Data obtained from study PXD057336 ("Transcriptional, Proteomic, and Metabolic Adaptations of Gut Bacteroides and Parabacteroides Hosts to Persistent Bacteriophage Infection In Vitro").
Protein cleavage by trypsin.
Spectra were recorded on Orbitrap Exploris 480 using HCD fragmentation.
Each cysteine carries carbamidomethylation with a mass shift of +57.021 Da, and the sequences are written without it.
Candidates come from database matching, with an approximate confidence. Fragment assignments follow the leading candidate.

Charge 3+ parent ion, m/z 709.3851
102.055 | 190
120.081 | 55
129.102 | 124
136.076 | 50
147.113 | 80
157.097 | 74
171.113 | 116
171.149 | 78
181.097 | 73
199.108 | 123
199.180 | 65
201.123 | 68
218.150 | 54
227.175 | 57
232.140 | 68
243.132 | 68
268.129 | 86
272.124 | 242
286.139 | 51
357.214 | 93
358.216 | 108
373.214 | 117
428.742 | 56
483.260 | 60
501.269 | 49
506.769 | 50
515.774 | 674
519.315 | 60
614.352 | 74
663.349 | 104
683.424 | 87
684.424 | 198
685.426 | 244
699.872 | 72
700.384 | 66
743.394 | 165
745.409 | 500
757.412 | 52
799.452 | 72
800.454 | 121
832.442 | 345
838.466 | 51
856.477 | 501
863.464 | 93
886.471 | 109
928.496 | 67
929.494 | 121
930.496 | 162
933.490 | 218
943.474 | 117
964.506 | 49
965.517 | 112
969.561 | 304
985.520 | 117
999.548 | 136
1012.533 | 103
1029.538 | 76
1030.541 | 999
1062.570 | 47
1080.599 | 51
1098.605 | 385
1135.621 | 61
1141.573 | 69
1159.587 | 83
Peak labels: 147.113 y1 +K; 663.349 y6; 863.464 y8 +SI; 1062.570 y10 +AQ; 964.506 y18 2+; 965.517 b9; 483.260 b9 2+; 1135.621 b11 +VA; 129.102 y1-H2O; 171.149 a2
ID: VVNNRPLGDVAQSITMINGK, 0.90
Modified residues: none
Chemical formula: C90H156N28O29S
Bond coverage: 7 of 19
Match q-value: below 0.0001
Stretches of unproven order: N3-D9, S13-I14, T15-G19
Likely also present: VGDTKIELLEPTSPESTIAK (3+, m/z 710.05): 157.097 b2; 218.150 y2; 272.124 b3; 501.269 b5; 519.315 y5; 614.352 b6; 743.394 b7; 745.409 y7; 832.442 y8; 856.477 b8; 933.490 y9; 969.561 b9; 1030.541 y10; 1098.605 b10; 1159.587 y11